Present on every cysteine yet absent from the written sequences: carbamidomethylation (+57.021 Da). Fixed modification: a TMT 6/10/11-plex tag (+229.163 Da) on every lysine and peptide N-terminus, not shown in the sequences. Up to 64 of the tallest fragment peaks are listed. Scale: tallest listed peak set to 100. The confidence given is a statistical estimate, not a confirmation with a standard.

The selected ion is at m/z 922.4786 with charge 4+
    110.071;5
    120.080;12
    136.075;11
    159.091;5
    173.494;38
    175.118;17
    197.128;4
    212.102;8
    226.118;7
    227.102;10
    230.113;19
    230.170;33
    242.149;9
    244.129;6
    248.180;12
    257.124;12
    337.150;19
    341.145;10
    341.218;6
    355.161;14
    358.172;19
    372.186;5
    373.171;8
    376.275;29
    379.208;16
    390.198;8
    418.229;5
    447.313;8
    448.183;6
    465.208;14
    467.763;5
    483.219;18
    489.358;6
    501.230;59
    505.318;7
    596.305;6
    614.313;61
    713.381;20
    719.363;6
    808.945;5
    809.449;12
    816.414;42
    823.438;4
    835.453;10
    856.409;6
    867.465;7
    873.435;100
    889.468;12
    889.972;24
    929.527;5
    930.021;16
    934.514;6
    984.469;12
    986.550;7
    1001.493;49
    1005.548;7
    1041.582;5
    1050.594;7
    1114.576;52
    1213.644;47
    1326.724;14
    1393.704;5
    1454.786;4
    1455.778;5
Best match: GANFCLKVFRAEDLPQM[+15.9949]DDAVMDNVK
Est. probability: 0.60
Other contenders: none
What each peak is:
376.275: y1+
835.453: y5+
418.229: y5++
934.514: y6+
467.763: y6++
1005.548: y7+
1454.786: y21++
120.080: imm. F
230.170: intact tag

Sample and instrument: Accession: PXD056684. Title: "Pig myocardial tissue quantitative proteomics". Species sampled: Sus scrofa domesticus. Recorded for this sample: strain: Large White; material: myocardial tissue. Protease: trypsin. Instrument = Orbitrap Fusion; fragmentation = HCD.